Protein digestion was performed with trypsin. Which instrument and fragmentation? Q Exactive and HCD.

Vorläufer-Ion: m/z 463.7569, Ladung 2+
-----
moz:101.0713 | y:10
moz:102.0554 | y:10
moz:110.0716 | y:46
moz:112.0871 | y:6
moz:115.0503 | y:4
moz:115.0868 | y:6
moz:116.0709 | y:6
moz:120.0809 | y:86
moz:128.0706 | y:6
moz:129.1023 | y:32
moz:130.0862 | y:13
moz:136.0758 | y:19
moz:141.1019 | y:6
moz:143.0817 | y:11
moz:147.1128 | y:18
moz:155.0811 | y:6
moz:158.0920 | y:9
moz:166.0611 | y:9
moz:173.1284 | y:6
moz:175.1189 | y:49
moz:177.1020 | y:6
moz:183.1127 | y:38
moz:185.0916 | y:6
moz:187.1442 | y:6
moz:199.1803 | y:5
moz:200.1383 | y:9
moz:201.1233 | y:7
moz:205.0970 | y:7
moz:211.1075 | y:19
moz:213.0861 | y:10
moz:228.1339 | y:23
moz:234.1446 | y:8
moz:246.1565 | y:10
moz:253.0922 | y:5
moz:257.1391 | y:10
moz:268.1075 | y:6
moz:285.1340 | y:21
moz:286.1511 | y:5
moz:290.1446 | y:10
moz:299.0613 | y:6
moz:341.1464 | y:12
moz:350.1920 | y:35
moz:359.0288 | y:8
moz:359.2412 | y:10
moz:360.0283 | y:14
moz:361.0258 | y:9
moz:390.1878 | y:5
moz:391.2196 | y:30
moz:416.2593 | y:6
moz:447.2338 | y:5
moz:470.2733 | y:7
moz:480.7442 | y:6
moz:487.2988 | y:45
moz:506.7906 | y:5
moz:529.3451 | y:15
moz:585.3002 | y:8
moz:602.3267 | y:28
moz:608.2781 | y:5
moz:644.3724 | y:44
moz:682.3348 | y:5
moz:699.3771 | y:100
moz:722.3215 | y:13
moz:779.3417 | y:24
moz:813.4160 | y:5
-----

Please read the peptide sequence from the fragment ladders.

Precursor m/z 463.7569 at 2+ works out to 925.499 Da neutral mass.

y ladder, read from the C-terminal end, beginning with water plus a proton (19.018):
y1 175.1189: +156.1011 = R
y2 246.1565: +71.0376 = A
y3 359.2412: +113.0847 = L/I
y4 487.2988: +128.0576 = Q
y5 602.3267: +115.0279 = D
y6 699.3771: +97.0504 = P
y7 813.4160: +114.0389 = N
Last y ion to MH+: 113.09 = L/I

This spectrum was matched to LNPDQLAR, which has a computed mass of 925.498 Da. The masses do not tell L from I, so that choice is not read from the ladders.

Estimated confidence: 99%
Peak annotations: 175.1189 -> y1, 246.1565 -> y2, 359.2412 -> y3, 487.2988 -> y4, 602.3267 -> y5, 699.3771 -> y6, 350.1920 -> y6 2+, 813.4160 -> y7, 228.1339 -> b2, 158.0920 -> y1-NH3, 470.2733 -> y4-NH3, 585.3002 -> y5-NH3, 211.1075 -> b2-NH3, 200.1383 -> a2, 341.1464 -> internal-PDQ, 101.0713 -> immonium Q, 112.0871 -> immonium R-NH3